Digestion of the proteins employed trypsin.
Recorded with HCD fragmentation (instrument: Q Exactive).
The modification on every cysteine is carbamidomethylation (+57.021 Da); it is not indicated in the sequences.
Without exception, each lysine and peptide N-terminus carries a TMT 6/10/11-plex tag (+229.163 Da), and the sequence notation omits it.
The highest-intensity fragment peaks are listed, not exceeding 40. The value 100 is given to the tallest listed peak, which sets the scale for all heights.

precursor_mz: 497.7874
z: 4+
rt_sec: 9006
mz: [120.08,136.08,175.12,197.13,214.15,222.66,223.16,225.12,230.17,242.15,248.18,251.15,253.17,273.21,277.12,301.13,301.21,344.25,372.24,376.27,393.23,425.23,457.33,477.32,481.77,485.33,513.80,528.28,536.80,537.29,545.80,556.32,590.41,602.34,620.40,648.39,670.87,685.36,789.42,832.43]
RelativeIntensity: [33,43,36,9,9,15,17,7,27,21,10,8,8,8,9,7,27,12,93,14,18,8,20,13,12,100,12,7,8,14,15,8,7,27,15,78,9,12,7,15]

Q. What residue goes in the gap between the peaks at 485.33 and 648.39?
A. Gap of 163.06 observed, consistent with residue mass 163.06 for tyrosine (Y).

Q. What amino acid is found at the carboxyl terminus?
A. R, arginine.

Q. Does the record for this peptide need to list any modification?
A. None to report.

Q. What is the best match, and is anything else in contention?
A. AAIYHLQLFEELRR - confident, 99%

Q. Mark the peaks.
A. 175.12 -> y1 +R, 222.66 -> y3 2+ +LR, 425.23 -> y6 2+ +FEE, 481.77 -> y7 2+ +L, 545.80 -> y8 2+ +Q, 602.34 -> y9 2+ +L, 670.87 -> y10 2+ +H, 301.21 -> b1 +A, 372.24 -> b2 +A, 485.33 -> b3 +I, 648.39 -> b4 +Y, 393.23 -> b5 2+ +H, 513.80 -> b7 2+ +LQ, 556.32 -> y4-NH3, 685.36 -> y5-NH3, 832.43 -> y6-NH3, 536.80 -> y8-H2O 2+, 537.29 -> y8-NH3 2+, 273.21 -> a1, 344.25 -> a2, 457.33 -> a3, 620.40 -> a4, 214.15 -> internal LQ-CO, 223.16 -> internal HL-CO, 242.15 -> internal LQ, 251.15 -> internal HL, 277.12 -> internal FE, 301.13 -> internal YH, 120.08 -> F immonium, 136.08 -> Y immonium, 230.17 -> intact tag

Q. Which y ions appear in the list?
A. y1, y3, y6, y7, y8, y9 and y10.

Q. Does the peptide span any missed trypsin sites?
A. 1, after R13.